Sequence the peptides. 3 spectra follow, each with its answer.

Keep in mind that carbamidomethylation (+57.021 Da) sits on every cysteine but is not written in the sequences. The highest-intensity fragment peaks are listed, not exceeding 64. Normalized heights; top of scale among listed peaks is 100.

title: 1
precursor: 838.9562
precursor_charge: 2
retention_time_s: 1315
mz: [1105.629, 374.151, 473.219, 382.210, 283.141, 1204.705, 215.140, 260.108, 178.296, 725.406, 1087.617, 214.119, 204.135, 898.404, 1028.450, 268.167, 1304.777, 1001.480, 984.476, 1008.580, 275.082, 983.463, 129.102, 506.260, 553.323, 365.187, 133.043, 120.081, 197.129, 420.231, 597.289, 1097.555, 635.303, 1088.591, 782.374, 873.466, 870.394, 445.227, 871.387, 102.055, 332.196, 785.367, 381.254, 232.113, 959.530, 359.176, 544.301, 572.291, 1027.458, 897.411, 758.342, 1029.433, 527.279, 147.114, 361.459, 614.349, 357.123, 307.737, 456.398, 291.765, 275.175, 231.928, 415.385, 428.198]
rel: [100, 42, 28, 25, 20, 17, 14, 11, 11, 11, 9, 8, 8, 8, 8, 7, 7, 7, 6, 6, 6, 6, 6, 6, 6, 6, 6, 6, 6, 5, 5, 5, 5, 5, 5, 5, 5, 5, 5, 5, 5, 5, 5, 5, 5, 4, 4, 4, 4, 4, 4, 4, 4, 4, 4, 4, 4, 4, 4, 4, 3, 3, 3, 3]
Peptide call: VNCVVPGIIKTDFSK (almost certain, 99%)
Share of listed intensity explained: 55%
Organism: Homo sapiens
Residues whose order the peaks leave open: V1-N2, G7-K10, T11-S14
Peak identities: y10 1105.629, b3 374.151, b4 473.219, y11 1204.705, int CV 260.108, y10-H2O 1087.617, b2 214.119, int PGI 268.167, y9 1008.580, int NC 275.082, y1-H2O 129.102, y10++ 553.323, imm. C(cam) 133.043, imm. F 120.081, int VP 197.129, y5 597.289, y10-NH3 1088.591, a4 445.227, int PGII 381.254, int CV-CO 232.113, int CVV 359.176, b5 572.291, y1 147.114, b3-NH3 357.123

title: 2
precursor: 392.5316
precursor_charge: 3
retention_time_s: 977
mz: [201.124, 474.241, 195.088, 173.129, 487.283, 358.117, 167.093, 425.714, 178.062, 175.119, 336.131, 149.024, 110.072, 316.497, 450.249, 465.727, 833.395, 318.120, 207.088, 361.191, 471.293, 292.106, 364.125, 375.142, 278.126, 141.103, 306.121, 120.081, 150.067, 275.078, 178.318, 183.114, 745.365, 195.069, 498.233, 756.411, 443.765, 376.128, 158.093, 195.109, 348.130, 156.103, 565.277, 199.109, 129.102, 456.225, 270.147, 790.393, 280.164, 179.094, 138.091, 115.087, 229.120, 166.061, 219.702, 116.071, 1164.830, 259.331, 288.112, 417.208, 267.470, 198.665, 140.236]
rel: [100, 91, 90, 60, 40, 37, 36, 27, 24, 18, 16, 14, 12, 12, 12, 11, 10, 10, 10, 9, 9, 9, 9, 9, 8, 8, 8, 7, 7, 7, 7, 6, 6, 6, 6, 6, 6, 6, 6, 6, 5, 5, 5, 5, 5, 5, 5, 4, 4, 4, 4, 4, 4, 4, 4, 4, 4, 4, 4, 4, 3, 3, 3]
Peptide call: DLPERDQFR (almost certain, 99%)
Share of listed intensity explained: 36%
Organism: Homo sapiens
Residues whose order the peaks leave open: D1-L2, Q7-F8
Peak identities: a2 201.124, y7++ 474.241, y6++ 425.714, y1 175.119, y7+++ 316.497, y3 450.249, y7-NH3++ 465.727, y6-NH3 833.395, y5++ 361.191, imm. F 120.081, int PERD 498.233, y1-NH3 158.093, y4 565.277, b2 229.120

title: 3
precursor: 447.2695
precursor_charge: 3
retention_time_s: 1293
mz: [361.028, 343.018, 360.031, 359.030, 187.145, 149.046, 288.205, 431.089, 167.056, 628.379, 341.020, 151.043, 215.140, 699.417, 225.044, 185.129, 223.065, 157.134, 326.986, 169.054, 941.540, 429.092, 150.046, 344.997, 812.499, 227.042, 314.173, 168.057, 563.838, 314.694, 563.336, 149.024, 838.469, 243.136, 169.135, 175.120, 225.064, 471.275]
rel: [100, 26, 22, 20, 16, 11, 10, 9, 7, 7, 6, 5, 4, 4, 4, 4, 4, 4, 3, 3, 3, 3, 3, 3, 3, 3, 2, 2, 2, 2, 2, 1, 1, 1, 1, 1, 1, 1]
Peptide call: TLALELAPKDIR (almost certain, 99%)
Share of listed intensity explained: 18%
Organism: Homo sapiens
Residues whose order the peaks leave open: T1-L2, A3-L4, P8-D10
Peak identities: a2 187.145, y2 288.205, y5 628.379, b2 215.140, y6 699.417, y8 941.540, y7 812.499, y10++ isotope 563.838, y5++ 314.694, y10++ 563.336, y1 175.120, y8++ 471.275

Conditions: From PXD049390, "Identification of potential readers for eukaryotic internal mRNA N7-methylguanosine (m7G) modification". Taxon: Homo sapiens. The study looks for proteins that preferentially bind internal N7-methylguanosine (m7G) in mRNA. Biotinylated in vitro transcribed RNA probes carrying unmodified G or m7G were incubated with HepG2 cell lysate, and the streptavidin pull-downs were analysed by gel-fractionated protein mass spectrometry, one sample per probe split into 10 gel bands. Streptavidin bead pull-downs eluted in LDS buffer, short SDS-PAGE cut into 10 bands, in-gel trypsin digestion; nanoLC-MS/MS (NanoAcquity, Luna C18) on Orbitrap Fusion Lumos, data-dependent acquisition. Experimental condition: strain: HepG2; material: cell lysate; extract: biotinylated RNA probe streptavidin pull-down; fraction: gel band 08. The digesting enzyme was trypsin. Run on Orbitrap Fusion Lumos.